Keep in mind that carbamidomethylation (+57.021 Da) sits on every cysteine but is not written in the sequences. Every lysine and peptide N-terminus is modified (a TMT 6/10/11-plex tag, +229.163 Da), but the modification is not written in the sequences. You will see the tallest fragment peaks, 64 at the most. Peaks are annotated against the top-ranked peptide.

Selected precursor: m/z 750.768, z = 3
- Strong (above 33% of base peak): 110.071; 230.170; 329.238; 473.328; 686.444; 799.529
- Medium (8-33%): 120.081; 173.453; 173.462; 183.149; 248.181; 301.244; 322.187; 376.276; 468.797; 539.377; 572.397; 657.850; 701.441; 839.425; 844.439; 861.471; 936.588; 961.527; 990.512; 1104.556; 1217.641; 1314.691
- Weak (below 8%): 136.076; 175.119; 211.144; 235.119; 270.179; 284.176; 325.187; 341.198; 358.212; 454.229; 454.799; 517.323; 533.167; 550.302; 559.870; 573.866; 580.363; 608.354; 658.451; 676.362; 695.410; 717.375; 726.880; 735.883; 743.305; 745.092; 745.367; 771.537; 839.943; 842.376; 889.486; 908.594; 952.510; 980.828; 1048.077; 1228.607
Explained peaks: 376.276 (y1 +K), 473.328 (y2 +P), 572.397 (y3 +V), 701.441 (y4 +E), 861.471 (y5 +C), 990.512 (y6 +E), 1104.556 (y7 +N), 1217.641 (y8 +L), 1314.691 (y9 +P), 657.850 (y9++), 961.527 (y14++), 329.238 (b1 +V), 539.377 (b3 +PL), 686.444 (b4 +F), 799.529 (b5 +L), 936.588 (b6 +H), 468.797 (b6++), 517.323 (b7++ +P), 573.866 (b8++ +L), 695.410 (b10++ +NE), 839.943 (b12++ +CE), 889.486 (b13++ +V), 844.439 (y5-NH3), 717.375 (y10-H2O++), 301.244 (a1), 658.451 (a4), 771.537 (a5), 908.594 (a6), 745.092 (parent-NH3+++), 183.149 (int. PL-CO), 211.144 (int. PL), 235.119 (int. HP), 325.187 (int. PLN), 358.212 (int. PLF), 454.229 (int. PLNE), 533.167 (int. NECE), 608.354 (int. PLFLH), 743.305 (int. PLNECE), 110.071 (Imm-H), 120.081 (Imm-F), 230.170 (whole tag)
Match: VPLFLHPLNECEVPK
Confidence in the match: high, 90%
Next best: none found
Molecular formula: C99[13C]8H170N22[15N]2O26S
Share of listed intensity explained: 81%
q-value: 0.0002

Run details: This sample is of Homo sapiens origin. Conditions of this sample: material: sperm from semen; clinical group: normal. The sample was digested using trypsin. Instrument: Orbitrap Fusion, HCD.